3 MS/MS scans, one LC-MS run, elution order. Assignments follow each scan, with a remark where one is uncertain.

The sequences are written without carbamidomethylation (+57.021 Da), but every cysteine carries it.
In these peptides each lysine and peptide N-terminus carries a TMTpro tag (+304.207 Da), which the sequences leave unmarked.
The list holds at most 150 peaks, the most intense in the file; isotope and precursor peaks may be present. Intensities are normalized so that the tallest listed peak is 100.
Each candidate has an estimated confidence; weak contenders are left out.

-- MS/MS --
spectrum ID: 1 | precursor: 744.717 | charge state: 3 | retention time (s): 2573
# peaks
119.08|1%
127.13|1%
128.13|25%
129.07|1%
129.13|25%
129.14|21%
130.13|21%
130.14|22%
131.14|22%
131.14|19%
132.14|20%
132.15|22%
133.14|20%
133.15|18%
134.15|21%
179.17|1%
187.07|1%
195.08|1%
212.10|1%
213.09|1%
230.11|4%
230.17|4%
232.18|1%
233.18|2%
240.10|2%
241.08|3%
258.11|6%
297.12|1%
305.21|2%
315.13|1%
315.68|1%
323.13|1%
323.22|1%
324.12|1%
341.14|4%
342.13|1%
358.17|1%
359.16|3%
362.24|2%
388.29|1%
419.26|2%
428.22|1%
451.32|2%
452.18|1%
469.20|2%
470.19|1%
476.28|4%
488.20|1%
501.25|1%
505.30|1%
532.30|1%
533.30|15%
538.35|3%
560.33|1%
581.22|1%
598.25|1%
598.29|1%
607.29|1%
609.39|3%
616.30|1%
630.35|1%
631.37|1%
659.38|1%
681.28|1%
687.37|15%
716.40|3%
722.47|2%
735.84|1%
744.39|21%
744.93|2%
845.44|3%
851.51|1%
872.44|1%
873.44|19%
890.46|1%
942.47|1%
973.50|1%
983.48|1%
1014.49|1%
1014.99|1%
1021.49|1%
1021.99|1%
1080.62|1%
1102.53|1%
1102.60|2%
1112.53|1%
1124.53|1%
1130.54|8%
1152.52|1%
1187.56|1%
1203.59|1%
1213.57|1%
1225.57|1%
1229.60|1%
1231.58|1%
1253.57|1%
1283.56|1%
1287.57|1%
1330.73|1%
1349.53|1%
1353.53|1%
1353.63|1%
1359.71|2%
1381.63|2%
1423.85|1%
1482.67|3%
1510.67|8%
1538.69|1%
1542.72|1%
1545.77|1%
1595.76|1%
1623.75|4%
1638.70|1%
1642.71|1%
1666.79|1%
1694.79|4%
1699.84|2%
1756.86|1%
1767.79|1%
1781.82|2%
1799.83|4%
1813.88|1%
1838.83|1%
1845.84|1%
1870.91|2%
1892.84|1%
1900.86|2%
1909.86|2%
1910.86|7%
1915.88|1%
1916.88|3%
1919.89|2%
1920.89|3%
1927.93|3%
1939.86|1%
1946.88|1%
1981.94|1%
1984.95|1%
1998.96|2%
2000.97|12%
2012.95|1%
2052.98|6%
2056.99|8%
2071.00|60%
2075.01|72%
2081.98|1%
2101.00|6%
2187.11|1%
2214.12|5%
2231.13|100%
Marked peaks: none made
Possible sequences: no reliable match

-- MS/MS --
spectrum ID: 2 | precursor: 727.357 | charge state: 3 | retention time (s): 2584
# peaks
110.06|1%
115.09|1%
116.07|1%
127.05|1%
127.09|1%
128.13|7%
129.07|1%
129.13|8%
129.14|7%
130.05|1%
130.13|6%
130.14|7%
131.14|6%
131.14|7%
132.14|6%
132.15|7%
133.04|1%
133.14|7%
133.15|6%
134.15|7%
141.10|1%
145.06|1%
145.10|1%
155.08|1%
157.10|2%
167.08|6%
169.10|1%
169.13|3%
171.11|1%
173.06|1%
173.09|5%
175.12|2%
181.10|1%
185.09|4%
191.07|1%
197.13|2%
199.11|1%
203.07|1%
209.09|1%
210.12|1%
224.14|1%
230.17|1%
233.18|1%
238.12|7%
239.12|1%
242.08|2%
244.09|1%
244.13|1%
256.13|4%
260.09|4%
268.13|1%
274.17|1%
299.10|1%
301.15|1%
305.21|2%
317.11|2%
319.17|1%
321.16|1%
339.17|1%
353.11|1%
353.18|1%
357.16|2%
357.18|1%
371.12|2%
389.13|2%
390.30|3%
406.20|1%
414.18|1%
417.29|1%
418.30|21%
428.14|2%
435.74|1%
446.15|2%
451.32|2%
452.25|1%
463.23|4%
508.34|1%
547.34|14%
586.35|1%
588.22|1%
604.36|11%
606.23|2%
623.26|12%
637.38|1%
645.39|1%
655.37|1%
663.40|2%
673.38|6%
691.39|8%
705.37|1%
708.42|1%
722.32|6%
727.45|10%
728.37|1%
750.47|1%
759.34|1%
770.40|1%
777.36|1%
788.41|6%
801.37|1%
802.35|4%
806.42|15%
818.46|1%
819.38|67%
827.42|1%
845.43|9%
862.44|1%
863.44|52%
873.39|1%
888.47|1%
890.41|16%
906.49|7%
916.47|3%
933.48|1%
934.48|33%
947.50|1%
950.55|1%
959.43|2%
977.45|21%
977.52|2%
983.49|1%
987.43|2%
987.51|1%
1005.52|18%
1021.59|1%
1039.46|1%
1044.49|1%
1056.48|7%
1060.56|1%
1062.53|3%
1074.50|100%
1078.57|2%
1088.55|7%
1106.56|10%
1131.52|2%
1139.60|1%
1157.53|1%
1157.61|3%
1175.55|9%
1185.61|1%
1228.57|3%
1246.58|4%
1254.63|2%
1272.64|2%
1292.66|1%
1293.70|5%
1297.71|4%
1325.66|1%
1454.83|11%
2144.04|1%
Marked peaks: 175.12 = y1 +R, 319.17 = y3 +GS, 406.20 = y4 +S, 463.23 = y5 +G, 623.26 = y6 +C, 722.32 = y7 +V, 819.38 = y8 +P, 890.41 = y9 +A, 977.45 = y10 +S, 1074.50 = y11 +P, 1175.55 = y12 +T, 1246.58 = y13 +A, 418.30 = b1 +I, 547.34 = b2 +E, 604.36 = b3 +G, 691.39 = b4 +S, 806.42 = b5 +N(+0.98), 863.44 = b6 +G, 934.48 = b7 +A, 1005.52 = b8 +A, 1106.56 = b9 +T, 606.23 = y6-NH3, 801.37 = y8-H2O, 802.35 = y8-NH3, 873.39 = y9-NH3, 959.43 = y10-H2O, 1056.48 = y11-H2O, 1157.53 = y12-H2O, 1228.57 = y13-H2O, 586.35 = b3-H2O, 673.38 = b4-H2O, 788.41 = b5-H2O, 845.43 = b6-H2O, 916.47 = b7-H2O, 987.51 = b8-H2O, 1088.55 = b9-H2O, 1185.61 = b10-H2O, 1272.64 = b11-H2O, 390.30 = a1, 663.40 = a4, 906.49 = a7, 977.52 = a8, 1078.57 = a9, 127.05 = internal GS-H2O, 129.07 = internal GA, 141.10 = internal AP-CO, 145.06 = internal GS, 145.10 = internal AT-CO, 155.08 = internal AT-H2O, 157.10 = internal PS-CO, 167.08 = internal PS-H2O, 169.10 = internal AP, 169.13 = internal PV-CO, 171.11 = internal TP-CO, 173.06 = internal N(+0.98)G, 173.09 = internal AT, 181.10 = internal TP-H2O, 185.09 = internal PS, 197.13 = internal PV, 199.11 = internal TP, 203.07 = internal SN(+0.98), 238.12 = internal PSA-H2O, 242.08 = internal GSN(+0.98)-H2O, 244.09 = internal N(+0.98)GA, 244.13 = internal AAT, 256.13 = internal PSA, 260.09 = internal GSN(+0.98), 301.15 = internal GAAT, 317.11 = internal GSN(+0.98)G, 353.18 = internal PSAP, 357.16 = internal PVC, 357.18 = internal ATPS, 389.13 = internal EGSN(+0.98), 414.18 = internal PVCG, 452.25 = internal PSAPV, 133.04 = imm C(cam), 305.21 = cleaved tag, 128.13 = tag reporter, 129.13 = tag reporter, 129.14 = tag reporter, 130.13 = tag reporter, 130.14 = tag reporter, 131.14 = tag reporter, 131.14 = tag reporter, 132.14 = tag reporter, 132.15 = tag reporter, 133.14 = tag reporter, 133.15 = tag reporter, 134.15 = tag reporter, 239.12 = internal PSA-H2O isotope
Possible sequences:
1) IEGSN(+0.98)GAATPSAPVCGSGSR, probability 99%

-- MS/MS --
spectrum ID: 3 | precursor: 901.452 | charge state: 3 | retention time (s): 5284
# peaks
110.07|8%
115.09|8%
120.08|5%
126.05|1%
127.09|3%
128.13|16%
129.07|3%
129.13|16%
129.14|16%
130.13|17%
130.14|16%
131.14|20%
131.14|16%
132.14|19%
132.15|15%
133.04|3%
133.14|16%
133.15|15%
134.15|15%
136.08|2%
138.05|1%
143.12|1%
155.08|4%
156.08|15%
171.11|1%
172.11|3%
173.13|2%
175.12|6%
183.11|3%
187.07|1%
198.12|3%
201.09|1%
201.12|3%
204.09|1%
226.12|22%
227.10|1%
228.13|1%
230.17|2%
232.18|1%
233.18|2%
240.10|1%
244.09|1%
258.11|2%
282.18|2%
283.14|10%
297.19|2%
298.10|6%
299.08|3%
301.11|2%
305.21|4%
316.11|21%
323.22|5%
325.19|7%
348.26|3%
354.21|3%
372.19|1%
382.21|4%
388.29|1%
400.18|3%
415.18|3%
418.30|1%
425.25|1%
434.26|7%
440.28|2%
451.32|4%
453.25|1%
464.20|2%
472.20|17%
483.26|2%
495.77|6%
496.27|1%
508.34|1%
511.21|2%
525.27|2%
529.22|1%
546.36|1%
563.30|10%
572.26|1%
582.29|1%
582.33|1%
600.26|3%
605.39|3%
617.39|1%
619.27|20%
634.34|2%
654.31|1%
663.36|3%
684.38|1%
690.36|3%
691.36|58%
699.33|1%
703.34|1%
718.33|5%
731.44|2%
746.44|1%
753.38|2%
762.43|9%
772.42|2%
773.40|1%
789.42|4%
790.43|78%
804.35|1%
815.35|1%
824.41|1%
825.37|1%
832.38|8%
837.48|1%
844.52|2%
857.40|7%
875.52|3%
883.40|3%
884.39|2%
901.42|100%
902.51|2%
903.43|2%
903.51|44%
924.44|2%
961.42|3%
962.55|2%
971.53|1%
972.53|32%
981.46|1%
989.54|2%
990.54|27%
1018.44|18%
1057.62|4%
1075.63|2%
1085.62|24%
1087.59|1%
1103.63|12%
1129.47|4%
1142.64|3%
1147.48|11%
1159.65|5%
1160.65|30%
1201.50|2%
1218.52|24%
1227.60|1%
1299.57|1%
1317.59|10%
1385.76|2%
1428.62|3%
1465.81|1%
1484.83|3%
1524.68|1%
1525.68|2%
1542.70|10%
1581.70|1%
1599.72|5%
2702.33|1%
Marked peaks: 156.08 = y1 +H, 316.11 = y2 +C, 415.18 = y3 +V, 472.20 = y4 +G, 619.27 = y5 +F, 718.33 = y6 +V, 832.38 = y7 +N, 961.42 = y8 +E, 1018.44 = y9 +G, 1147.48 = y10 +E, 1218.52 = y11 +A, 1317.59 = y12 +V, 1542.70 = y14 +PQ, 1599.72 = y15 +G, 434.26 = b1 +E, 563.30 = b2 +E, 691.36 = b3 +Q, 790.43 = b4 +V, 903.51 = b5 +I, 990.54 = b6 +S, 1103.63 = b7 +L, 1160.65 = b8 +G, 1385.76 = b10 +PQ, 1484.83 = b11 +V, 298.10 = y2-H2O, 815.35 = y7-NH3, 1129.47 = y10-H2O, 1201.50 = y11-NH3, 1299.57 = y12-H2O, 1428.62 = y13-NH3, 1524.68 = y14-H2O, 1525.68 = y14-NH3, 1581.70 = y15-H2O, 772.42 = b4-H2O, 773.40 = b4-NH3, 972.53 = b6-H2O, 1085.62 = b7-H2O, 1142.64 = b8-H2O, 663.36 = a3, 762.43 = a4, 875.52 = a5, 962.55 = a6, 1075.63 = a7, 2702.33 = parent, 127.09 = internal GP-CO, 143.12 = internal LG-CO, 155.08 = internal GP, 171.11 = internal LG, 173.13 = internal IS-CO, 183.11 = internal IS-H2O, 187.07 = internal EG, 198.12 = internal PQ-CO, 201.09 = internal AE, 201.12 = internal IS, 226.12 = internal PQ, 228.13 = internal QV, 240.10 = internal EQ-H2O, 244.09 = internal EN, 258.11 = internal EQ, 283.14 = internal GPQ, 301.11 = internal GEN, 325.19 = internal PQV, 382.21 = internal GPQV, 464.20 = internal FGVC, 525.27 = internal PQVAE, 582.29 = internal PQVAEG, 110.07 = imm H, 120.08 = imm F, 133.04 = imm C(cam), 305.21 = cleaved tag, 128.13 = tag reporter, 129.13 = tag reporter, 129.14 = tag reporter, 130.13 = tag reporter, 130.14 = tag reporter, 131.14 = tag reporter, 131.14 = tag reporter, 132.14 = tag reporter, 132.15 = tag reporter, 133.14 = tag reporter, 133.15 = tag reporter, 134.15 = tag reporter
Possible sequences:
1) EEQVISLGPQVAEGENVFGVCH, probability 99%

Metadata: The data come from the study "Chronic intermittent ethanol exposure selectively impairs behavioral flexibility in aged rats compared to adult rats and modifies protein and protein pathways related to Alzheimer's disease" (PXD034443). Source organism: Rattus norvegicus. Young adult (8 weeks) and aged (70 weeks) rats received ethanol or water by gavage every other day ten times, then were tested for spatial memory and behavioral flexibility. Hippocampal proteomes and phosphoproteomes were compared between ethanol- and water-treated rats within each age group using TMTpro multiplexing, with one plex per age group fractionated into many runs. Sample conditions: material: hippocampus; time: aged (70 weeks old at start); tmt mix: ethanol gavage and water gavage rats; fraction: 14. The digestion used trypsin. Spectra were acquired on Q Exactive HF.